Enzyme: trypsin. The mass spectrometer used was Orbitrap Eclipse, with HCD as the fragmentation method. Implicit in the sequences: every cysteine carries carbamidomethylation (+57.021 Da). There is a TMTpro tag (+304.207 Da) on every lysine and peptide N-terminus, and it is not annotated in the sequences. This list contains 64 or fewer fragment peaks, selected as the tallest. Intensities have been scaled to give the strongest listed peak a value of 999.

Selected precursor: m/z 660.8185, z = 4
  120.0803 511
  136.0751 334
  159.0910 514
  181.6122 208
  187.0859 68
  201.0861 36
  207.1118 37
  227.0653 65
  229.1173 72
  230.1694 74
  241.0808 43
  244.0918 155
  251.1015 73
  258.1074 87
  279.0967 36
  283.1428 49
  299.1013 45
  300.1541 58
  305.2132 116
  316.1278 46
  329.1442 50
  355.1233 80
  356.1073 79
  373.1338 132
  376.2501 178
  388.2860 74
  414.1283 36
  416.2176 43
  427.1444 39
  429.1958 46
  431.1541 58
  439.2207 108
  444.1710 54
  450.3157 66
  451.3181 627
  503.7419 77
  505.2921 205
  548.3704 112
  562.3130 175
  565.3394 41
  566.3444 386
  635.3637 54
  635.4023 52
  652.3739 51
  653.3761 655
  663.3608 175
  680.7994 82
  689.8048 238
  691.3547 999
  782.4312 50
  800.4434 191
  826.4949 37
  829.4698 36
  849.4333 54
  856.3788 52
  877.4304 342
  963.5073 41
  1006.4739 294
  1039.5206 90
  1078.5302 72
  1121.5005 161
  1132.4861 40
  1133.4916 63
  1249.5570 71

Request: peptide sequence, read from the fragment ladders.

The precursor's neutral mass is 2639.245 Da, given m/z 660.8185 and charge 4+.

The y series goes from the C-terminus, and its starting value is water plus a proton (19.018):
y1 451.3181: +432.3003 = K(+304.21)
y2 566.3444: +115.0263 = D
y3 653.3761: +87.0317 = S
y4 800.4434: +147.0673 = F
y5 963.5073: +163.0639 = Y
y6 1078.5302: +115.0229 = D
From the end of the y ladder to the whole peptide (MH+): 1561.72 = a gap of unknown composition

Start at 1.007 (a proton) and follow the b series from the N-terminus:
b1 376.2501: +375.2428 = A with the terminal +304.21
b2 505.2921: +129.0420 = E
b3 562.3130: +57.0209 = G
b4 691.3547: +129.0417 = E
b5 877.4304: +186.0757 = W
b6 1006.4739: +129.0435 = E
b7 1121.5005: +115.0266 = D
b8 1249.5570: +128.0565 = Q

Between the cleavages of b 1249.5570 and y 1078.5302, by the precursor mass: 313.17 = a gap of unknown composition

Sequence with mass gaps: AEGEWEDQ(313.17 Da)DYFSDK.

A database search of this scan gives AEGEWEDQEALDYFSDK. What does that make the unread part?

Gap 313.17 -> EAL (313.164)
Total: 2639.252 Da calculated, 2639.245 Da from the precursor.

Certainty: secure, 99%
Peak labels:
| m/z | ion |
|---|---|
| 120.0803 | immonium F |
| 136.0751 | immonium Y |
| 159.0910 | immonium W |
| 201.0861 | int(EA) |
| 229.1173 | int(LD) |
| 244.0918 | int(DQ) |
| 251.1015 | int(DY-CO) |
| 258.1074 | int(QE) |
| 279.0967 | int(DY) |
| 300.1541 | int(ALD) |
| 305.2132 | intact tag |
| 316.1278 | int(EW) |
| 329.1442 | int(QEA) |
| 355.1233 | int(EDQ-H2O) |
| 373.1338 | int(EDQ) |
| 376.2501 | b(1) |
| 429.1958 | int(EALD) |
| 431.1541 | int(WED) |
| 444.1710 | int(DQEA) |
| 451.3181 | y(1) |
| 505.2921 | b(2) |
| 562.3130 | b(3) |
| 566.3444 | y(2) |
| 635.3637 | y(3)-H2O |
| 653.3761 | y(3) |
| 663.3608 | a(4) |
| 691.3547 | b(4) |
| 782.4312 | y(4)-H2O |
| 800.4434 | y(4) |
| 849.4333 | a(5) |
| 877.4304 | b(5) |
| 963.5073 | y(5) |
| 1006.4739 | b(6) |
| 1078.5302 | y(6) |
| 1121.5005 | b(7) |
| 1249.5570 | b(8) |